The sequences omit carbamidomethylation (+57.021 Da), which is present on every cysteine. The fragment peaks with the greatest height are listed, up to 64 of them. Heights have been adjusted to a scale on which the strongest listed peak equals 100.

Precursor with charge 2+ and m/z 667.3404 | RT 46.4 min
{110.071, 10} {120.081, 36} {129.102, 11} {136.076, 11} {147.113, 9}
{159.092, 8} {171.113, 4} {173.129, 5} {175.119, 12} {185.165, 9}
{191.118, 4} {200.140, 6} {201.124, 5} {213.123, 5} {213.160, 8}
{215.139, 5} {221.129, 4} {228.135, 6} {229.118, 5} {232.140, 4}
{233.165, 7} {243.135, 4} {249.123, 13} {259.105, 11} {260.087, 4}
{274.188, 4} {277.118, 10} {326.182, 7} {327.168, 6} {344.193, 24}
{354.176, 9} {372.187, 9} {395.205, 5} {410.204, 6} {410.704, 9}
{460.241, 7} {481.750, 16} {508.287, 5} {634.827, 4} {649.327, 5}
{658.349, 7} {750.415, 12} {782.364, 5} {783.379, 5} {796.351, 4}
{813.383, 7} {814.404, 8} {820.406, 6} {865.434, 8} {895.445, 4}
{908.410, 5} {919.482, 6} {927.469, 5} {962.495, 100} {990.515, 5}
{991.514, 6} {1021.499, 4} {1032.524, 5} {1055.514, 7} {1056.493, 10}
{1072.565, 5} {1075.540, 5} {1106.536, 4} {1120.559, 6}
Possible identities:
1. GSGGLPDELLYGR (almost certain, 99%)
PTMs: none; Chemical formula: C58H92N16O20; Intensity explained: 40%; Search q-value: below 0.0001; Precursor neutral mass: 1332.666 Da; Residues whose order the peaks leave open: G1-G4, E8-L9
Peak annotations:
175.12 y1
232.14 y2
395.21 y3
508.29 y4
750.42 y6
865.43 y7
962.50 y8
481.75 y8^2
259.11 b4
372.19 b5
354.18 b5-H2O
344.19 a5
228.14 int(GGL)
136.08 Imm-Y

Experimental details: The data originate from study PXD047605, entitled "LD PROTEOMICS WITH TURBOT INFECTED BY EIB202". Derived from Scophthalmus maximus. Experimental condition: material: liver lipid droplets; time: 48 hours post-injection; treatment: PBS injection (control). Protease: trypsin. Peptides were fragmented with HCD and the spectra were recorded on Q Exactive HF.